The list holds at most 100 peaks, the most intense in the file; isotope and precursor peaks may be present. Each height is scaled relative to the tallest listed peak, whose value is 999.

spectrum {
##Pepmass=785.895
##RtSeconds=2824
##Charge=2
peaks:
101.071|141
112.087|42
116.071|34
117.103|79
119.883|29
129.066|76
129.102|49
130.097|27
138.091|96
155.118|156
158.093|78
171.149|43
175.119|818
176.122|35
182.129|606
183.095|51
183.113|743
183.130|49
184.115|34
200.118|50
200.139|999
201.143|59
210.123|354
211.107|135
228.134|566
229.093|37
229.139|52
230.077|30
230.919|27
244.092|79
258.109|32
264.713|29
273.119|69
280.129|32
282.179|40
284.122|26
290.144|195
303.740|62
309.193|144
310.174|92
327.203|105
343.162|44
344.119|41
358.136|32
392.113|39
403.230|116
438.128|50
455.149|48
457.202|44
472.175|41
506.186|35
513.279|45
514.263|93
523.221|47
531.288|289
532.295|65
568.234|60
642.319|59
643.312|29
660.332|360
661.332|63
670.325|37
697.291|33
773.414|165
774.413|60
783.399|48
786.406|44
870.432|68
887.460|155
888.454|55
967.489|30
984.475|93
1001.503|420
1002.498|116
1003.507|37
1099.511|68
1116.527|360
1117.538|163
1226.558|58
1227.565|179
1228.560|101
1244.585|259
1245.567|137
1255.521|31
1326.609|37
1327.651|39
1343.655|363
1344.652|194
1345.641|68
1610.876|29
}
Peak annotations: 101.071 a1+, 112.087 imm. R-NH3, 158.093 y1-NH3+, 175.119 y1+, 176.122 y1+ isotope, 200.139 a2+, 201.143 a2+ isotope, 210.123 b2-H2O+, 211.107 b2-NH3+, 228.134 b2+, 229.093 internal-NN, 229.139 b2+ isotope, 230.077 internal-DN, 244.092 internal-QD, 258.109 internal-EQ, 273.119 y2-NH3+, 290.144 y2+, 309.193 b3-H2O+, 310.174 b3-NH3+, 327.203 b3+, 343.162 internal-VQD, 344.119 internal-DNN, 358.136 internal-QDN, 403.230 y3+, 457.202 internal-VQDN, 472.175 internal-QDNN, 513.279 y4-H2O+, 514.263 y4-NH3+, 531.288 y4+, 532.295 y4+ isotope, 642.319 y5-H2O+, 660.332 y5+, 661.332 y5+ isotope, 773.414 y6+, 774.413 y6+ isotope, 870.432 y7-NH3+, 887.460 y7+, 984.475 y8-NH3+, 1001.503 y8+, 1002.498 y8+ isotope, 1003.507 y8+ 2nd isotope, 1116.527 y9+, 1117.538 y9+ isotope, 1227.565 y10-NH3+, 1228.560 y10-NH3+ isotope, 1244.585 y10+, 1343.655 y11+, 1344.652 y11+ isotope
Top hit: QVVQDNNIEQIDR (confidence 99%)
Molecular formula: C64H107N21O25 | Bonds covered: 11 of 12 | Protein: Fat-body protein 1 (Fbp1, Q04691)

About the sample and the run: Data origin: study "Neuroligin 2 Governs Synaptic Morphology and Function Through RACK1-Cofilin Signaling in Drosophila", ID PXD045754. In terms of species, the sample is from Drosophila melanogaster. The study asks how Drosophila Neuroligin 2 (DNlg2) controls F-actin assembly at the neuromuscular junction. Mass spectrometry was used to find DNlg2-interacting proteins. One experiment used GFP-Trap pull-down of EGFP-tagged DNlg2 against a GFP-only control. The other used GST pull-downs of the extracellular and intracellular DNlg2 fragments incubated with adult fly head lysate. Sample details: extract: affinity pull-down. The peptides come from proteins digested with trypsin. Fragmentation: HCD; instrument: Q Exactive.